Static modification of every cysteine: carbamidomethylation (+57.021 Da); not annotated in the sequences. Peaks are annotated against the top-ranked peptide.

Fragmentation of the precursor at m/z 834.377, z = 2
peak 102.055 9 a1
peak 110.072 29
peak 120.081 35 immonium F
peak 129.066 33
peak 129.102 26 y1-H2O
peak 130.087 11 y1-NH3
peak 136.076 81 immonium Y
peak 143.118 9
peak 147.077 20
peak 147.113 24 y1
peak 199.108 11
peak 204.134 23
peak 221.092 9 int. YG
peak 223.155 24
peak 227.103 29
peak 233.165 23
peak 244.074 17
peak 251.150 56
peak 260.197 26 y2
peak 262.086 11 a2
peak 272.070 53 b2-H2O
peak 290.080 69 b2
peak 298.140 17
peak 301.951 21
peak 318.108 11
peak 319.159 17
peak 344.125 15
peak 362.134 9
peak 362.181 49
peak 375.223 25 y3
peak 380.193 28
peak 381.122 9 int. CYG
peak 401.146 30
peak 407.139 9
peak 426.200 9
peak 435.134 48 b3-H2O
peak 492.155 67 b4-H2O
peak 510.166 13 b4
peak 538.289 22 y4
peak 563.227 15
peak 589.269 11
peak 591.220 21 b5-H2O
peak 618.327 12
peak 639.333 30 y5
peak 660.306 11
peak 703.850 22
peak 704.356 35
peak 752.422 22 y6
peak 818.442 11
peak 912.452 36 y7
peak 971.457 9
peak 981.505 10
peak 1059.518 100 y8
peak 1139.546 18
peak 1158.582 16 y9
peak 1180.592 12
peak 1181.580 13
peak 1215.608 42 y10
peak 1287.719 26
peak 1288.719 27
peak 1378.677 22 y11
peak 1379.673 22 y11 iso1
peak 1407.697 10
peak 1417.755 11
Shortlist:
1) ECYGVFCLTYDLK (99%)
Monoisotopic mass: 1666.7371 Da
Matched intensity: 53%
Cleavages seen: 11 of 12
From protein: Malate dehydrogenase [NADP], chloroplastic (At5g58330, Q8H1E2)
Position in protein: 76-88
Protein's organism: Arabidopsis thaliana
Residues whose order the peaks leave open: E1-C2
Likely also present: LFPEAQYSIWIDGK (2+, m/z 833.92): y2 204.13, y3 319.16, y5 618.33, y7 818.44, y8 981.51

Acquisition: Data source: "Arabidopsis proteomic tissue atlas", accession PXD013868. Sample source (organism): Arabidopsis thaliana. Sample details: strain: Columbia-0; genotype: wild type. Digest: trypsin. Precursors were fragmented using HCD; instrument: Q Exactive HF.